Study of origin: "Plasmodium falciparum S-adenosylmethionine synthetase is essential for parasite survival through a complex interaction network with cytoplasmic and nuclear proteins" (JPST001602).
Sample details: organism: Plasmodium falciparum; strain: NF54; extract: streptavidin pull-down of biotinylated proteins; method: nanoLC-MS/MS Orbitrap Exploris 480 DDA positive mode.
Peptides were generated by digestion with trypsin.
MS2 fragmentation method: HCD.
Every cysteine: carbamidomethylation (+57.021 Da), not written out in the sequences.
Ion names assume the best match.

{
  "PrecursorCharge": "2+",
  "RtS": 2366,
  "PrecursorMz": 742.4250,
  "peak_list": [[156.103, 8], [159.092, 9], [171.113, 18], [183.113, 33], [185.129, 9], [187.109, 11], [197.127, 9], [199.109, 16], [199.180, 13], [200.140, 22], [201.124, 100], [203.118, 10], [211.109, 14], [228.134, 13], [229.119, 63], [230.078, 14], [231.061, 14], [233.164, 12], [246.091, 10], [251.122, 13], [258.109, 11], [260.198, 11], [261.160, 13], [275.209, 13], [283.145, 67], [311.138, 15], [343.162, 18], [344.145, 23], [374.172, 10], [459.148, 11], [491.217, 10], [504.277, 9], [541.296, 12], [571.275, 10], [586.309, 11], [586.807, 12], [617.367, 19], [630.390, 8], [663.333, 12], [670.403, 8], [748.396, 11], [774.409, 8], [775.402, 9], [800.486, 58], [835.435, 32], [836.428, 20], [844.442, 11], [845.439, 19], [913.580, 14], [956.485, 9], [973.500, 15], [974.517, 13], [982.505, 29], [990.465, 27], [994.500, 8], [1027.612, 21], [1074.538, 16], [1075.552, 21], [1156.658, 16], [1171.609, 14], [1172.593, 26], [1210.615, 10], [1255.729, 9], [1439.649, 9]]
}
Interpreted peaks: 260.198: y2 +LK, 630.390: y5 +QEL, 800.486: y7 +GI, 913.580: y8 +I, 1027.612: y9 +N, 1156.658: y10 +E, 1255.729: y11 +V, 229.119: b2 +ID, 571.275: b5 +VEN, 982.505: b9, 211.109: b2-H2O, 201.124: a2, 343.162: VEN internal, 344.145: DVE internal
Possible peptides:
1. IDVENIGIQELLK [secure, 99%]
PTMs: none
Molecular formula: C66H114N16O22
Calculated mass: 1482.8294 Da
Precursor mass error: +4.1 ppm
Matched intensity: 35%
Cleavages seen: 8 of 12
Measured neutral mass: 1482.835 Da
Likely co-fragmented peptide: EVYFMNDNDLFSMLNDKK, charge 3, m/z 741.68; its peaks: 275.209: y2, 504.277: y4, 617.367: y5, 835.435: y7, 1210.615: y10